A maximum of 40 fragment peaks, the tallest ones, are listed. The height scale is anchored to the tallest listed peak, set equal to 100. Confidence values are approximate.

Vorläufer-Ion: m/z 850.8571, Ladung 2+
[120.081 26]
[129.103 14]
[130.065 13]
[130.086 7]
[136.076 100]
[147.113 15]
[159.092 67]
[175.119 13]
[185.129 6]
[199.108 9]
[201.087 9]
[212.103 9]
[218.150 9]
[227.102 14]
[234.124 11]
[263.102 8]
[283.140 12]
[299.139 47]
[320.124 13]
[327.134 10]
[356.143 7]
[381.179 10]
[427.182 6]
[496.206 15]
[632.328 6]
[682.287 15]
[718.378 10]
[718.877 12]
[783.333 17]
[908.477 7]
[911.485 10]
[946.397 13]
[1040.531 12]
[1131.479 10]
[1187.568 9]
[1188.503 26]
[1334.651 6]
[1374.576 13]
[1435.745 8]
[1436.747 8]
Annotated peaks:
y1-H2O+ 129.10
y1-NH3+ 130.09
imm Y 136.08
y1+ 147.11
imm W 159.09
y2+ 218.15
a2+ 299.14
b2+ 327.13
y3+ 381.18
y4+ 496.21
y5+ 682.29
y6+ 783.33
y7+ 946.40
y9+ 1131.48
y10+ 1188.50
y11+ 1374.58
Candidates:
1. YYWGGQYTWDM[+31.9898]AK - fairly confident
Mods: dioxidation on M11; Chemical formula: C80H101N17O23S; Cleavages seen: 10 of 12; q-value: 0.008; Protein's organism: Homo sapiens

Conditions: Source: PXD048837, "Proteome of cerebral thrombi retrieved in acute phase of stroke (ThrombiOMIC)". Sample: Homo sapiens. Proteomic profiling of cerebral thrombi retrieved by mechanical thrombectomy from acute ischemic stroke patients with large vessel occlusion, aimed at finding biomarkers of clinical outcome and understanding stroke physiopathology. Thrombus lysates were separated into gel portions (130-40 kDa and 40-15 kDa) and analysed by label-free LC-MS/MS; these runs are the 130-40 kDa portion of six thrombi. Proteolysis was carried out with trypsin. How were the spectra acquired? On Q Exactive, using HCD.